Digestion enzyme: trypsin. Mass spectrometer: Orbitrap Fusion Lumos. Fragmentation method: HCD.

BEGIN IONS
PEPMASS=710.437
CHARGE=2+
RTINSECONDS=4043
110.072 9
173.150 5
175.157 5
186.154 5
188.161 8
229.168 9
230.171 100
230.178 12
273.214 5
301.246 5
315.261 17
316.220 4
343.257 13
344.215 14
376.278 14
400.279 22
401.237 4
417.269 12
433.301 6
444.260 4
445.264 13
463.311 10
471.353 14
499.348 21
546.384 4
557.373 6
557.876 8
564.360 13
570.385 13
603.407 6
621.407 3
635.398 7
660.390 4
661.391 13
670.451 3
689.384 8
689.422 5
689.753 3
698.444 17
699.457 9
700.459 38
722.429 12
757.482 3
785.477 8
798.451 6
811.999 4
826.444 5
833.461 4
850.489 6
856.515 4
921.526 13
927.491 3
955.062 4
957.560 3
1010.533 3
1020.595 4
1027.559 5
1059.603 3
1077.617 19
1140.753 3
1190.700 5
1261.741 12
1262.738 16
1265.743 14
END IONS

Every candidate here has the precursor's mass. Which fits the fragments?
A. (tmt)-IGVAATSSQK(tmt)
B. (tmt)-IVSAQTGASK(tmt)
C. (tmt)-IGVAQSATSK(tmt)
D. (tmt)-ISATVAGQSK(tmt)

C, that is, (tmt)-IGVAQSATSK(tmt).

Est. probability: 0.99
What each peak is:
whole tag	230.171
a1	315.261
b1	343.257
y1	376.278
b2	400.279
y2	463.311
a3	471.353
b3	499.348
y3	564.360
b4	570.385
y4	635.398
a5	670.451
b5	698.444
y5	722.429
a6	757.482
b6	785.477
y6-NH3	833.461
y6	850.489
b7	856.515
y7	921.526
b8	957.560
y8	1020.595
y9-H2O	1059.603
y9	1077.617